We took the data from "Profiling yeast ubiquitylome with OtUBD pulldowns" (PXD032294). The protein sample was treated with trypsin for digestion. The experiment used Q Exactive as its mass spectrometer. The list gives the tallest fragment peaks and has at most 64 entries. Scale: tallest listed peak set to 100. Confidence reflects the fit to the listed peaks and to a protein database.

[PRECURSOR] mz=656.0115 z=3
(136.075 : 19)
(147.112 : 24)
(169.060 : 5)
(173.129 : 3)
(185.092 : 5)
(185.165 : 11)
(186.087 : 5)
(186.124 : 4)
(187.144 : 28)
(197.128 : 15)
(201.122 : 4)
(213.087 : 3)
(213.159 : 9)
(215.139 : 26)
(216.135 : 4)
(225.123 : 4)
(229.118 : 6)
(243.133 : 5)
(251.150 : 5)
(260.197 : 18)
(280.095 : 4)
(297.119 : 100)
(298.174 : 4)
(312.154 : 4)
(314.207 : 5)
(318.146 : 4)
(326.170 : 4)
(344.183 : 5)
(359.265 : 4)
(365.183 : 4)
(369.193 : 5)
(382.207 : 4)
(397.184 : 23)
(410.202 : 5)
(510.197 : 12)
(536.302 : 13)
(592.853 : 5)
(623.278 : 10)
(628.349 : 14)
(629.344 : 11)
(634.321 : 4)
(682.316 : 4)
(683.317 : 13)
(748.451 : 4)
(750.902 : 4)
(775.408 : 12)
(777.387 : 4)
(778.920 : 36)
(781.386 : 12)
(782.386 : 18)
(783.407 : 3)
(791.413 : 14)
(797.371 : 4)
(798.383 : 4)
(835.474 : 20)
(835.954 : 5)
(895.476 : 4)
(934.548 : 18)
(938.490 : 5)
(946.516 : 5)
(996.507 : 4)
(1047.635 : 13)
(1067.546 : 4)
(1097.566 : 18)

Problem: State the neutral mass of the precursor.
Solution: With 1.00728 as the proton mass, (m/z − 1.00728) × 3 = 1965.013 Da.

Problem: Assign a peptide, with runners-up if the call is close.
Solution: [Gln->pyro-Glu]-QGQLGEDAHIVSVISSSKK
Confidence in the match: 99%
Other contenders: none close

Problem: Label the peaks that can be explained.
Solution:
147.112  y1
169.060  b2
216.135  y4-18^2
280.095  b3-17
297.119  b3
382.207  a4
410.202  b4
536.302  y5
592.853  y11^2
748.451  y7
778.920  y15^2
934.548  y9
1047.635  y10

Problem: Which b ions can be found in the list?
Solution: b2, b3 and b4.

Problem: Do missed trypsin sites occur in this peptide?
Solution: The peptide has 1, after K18.

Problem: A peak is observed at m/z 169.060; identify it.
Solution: Assignment for m/z 169.060: b2, i.e. the first 2 residues (QG), charge 1+.